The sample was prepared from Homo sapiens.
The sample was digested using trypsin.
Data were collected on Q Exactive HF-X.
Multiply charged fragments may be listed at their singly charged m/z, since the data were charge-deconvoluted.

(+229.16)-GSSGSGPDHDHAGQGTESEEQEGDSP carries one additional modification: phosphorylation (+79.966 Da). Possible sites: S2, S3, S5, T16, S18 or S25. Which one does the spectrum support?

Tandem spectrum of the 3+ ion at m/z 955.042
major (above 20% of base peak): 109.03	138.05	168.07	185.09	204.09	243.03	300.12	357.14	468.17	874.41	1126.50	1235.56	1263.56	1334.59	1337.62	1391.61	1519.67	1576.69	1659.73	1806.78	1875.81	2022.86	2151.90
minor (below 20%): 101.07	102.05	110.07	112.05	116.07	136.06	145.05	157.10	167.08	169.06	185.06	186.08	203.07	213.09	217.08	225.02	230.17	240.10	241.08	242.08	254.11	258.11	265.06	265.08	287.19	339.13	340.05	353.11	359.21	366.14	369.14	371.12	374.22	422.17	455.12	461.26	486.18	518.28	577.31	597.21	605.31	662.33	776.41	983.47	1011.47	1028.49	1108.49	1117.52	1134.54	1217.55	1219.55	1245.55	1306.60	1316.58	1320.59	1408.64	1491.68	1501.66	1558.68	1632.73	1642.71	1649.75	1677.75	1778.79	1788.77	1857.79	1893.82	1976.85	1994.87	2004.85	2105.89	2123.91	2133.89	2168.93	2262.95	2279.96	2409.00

(+229.16)-GSSGSGPDHDHAGQGTESEEQEGDS(+79.97)P, with S25 as the site. b19 at 2022.86, b20 at 2151.90 and b21 at 2279.96 can be matched with the modification on S25, but not with it on S18. It is S25, and not T16, that fits b17 at 1806.78, b19 at 2022.86 and b20 at 2151.90. b8 at 874.41, b10 at 1126.50 and b11 at 1263.56: consistent with S25, not with S5.

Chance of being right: 99%
Peak labels: 185.09 is y2-H3PO4; 1126.50 is b10; 1263.56 is b11; 874.41 is b8; 300.12 is y3-H3PO4; 1334.59 is b12; 1519.67 is b14; 1806.78 is b17; 2151.90 is b20; 1875.81 is b18-H2O; 1235.56 is a11; 1659.73 is b16-H2O; 2022.86 is b19; 357.14 is y4-H3PO4; 1576.69 is b15; 1391.61 is b13; 1788.77 is b17-H2O; 116.07 is y1; 2004.85 is b19-H2O; 110.07 is immonium H; 213.09 is internal PD; 2133.89 is b20-H2O; 662.33 is b6; 2279.96 is b21; 340.05 is internal GDS(+79.97); 230.17 is whole tag; 1994.87 is a19; 240.10 is internal EQ-H2O; 1011.47 is b9; 258.11 is internal EQ; 1491.68 is a14; 1245.55 is b11-H2O; 1893.82 is b18; 605.31 is b5; 265.06 is y2-H2O; 2262.95 is b21-NH3; 102.05 is immonium E; 1306.60 is a12; 1316.58 is b12-H2O; 486.18 is y5-H3PO4; 1108.49 is b10-H2O; 1677.75 is b16; 983.47 is a9; 1778.79 is a17; 455.12 is y4; 1501.66 is b14-H2O; 2123.91 is a20; 518.28 is b4; 101.07 is immonium Q; 461.26 is b3; 1558.68 is b15-H2O; 577.31 is a5; 2409.00 is b22; 217.08 is internal ES; 287.19 is b1; 374.22 is b2; 1649.75 is a16